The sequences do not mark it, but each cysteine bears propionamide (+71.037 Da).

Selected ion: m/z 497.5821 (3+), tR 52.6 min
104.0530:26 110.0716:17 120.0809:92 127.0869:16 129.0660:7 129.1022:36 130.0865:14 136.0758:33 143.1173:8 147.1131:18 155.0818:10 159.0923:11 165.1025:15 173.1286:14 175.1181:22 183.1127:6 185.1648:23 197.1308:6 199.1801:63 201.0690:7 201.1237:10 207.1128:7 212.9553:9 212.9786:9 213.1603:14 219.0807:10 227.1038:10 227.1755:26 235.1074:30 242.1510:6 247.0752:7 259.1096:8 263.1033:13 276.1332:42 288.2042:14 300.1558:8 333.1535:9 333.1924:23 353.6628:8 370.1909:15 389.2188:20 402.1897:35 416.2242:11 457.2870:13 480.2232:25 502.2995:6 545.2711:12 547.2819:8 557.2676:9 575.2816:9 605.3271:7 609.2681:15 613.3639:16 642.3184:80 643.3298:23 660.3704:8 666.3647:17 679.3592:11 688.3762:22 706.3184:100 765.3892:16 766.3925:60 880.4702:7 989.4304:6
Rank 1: FQLLEGPPETM[+15.9949]GR - 99%
PTMs: oxidation on M11 | Calculated monoisotopic mass: 1489.7235 Da | Error: +0.6 ppm | Share of listed intensity explained: 45% | Species: Bos taurus | Measured neutral mass: 1489.724 Da | Residues whose order the peaks leave open: F1-Q2, E5-G6, T10-G12
Annotation: {"175.1181": "y1 +R", "480.2232": "y4 +TM[+15.9949]G", "609.2681": "y5 +E", "706.3184": "y6 +P", "353.6628": "y6(2+)", "402.1897": "y7(2+) +P", "989.4304": "y9 +EG", "276.1332": "b2 +FQ", "389.2188": "b3 +L", "502.2995": "b4 +L", "688.3762": "b6 +EG", "416.2242": "y4-CH4SO", "545.2711": "y5-CH4SO", "642.3184": "y6-CH4SO", "370.1909": "y7-CH4SO(2+)", "259.1096": "b2-NH3", "660.3704": "a6", "300.1558": "internal LEG", "104.0530": "imm M", "120.0809": "imm F"}

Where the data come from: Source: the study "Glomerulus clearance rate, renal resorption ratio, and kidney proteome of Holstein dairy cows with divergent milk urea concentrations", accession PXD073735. The sample derives from Bos taurus. The sample: strain: German Holstein; material: kidney cortex and medulla; medium: total mixed ration, 15% crude protein. Digestion enzyme: trypsin. Instrument used: Q Exactive HF.